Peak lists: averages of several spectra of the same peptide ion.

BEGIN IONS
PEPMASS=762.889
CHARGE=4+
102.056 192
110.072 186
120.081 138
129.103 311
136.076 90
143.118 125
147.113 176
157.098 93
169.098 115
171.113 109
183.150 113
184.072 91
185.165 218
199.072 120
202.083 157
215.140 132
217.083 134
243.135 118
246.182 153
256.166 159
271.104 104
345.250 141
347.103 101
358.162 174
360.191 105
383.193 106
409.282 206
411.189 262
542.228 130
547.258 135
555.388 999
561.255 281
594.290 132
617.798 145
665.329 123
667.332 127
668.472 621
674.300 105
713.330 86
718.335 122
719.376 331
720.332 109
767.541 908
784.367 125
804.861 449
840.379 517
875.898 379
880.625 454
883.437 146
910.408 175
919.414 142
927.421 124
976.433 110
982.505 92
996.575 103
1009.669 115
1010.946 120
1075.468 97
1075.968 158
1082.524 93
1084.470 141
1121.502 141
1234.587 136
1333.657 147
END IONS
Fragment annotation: 147.11 is y1; 246.18 is y2; 345.25 is y3; 555.39 is y5; 668.47 is y6; 767.54 is y7; 880.63 is y8; 1009.67 is y9; 243.14 is b2; 358.16 is b3; 594.29 is b5; 665.33 is b6; 927.42 is b8; 1121.50 is b10; 561.26 is b10 2+; 1234.59 is b11; 617.80 is b11 2+; 1333.66 is b12; 667.33 is b12 2+; 804.86 is b14 2+; 840.38 is b15 2+; 875.90 is b16 2+; 919.41 is b17 2+; 129.10 is y1-H2O; 910.41 is b17-H2O 2+; 1075.97 is b20-H2O 2+; 215.14 is a2; 199.07 is SE-H2O internal; 217.08 is SE internal; 347.10 is C(cam)DA internal; 409.28 is PLVV internal; 102.06 is immonium E; 110.07 is immonium H; 120.08 is immonium F
Top candidate: IEDVHAFDGHIVC(cam)DAASN(deam)SEIVLPLVVK (99%)
Modifications: carbamidomethylation on C13 and deamidation on N18; Theoretical neutral mass: 3047.5274 Da; Matched intensity: 69%; Residues the ladder does not order: I1-E2, V4-H5, F7-D8, G9-H10, C13-D14, N18-S19, P24-L25

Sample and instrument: This sample is of Escherichia coli origin. Fragmentation: HCD.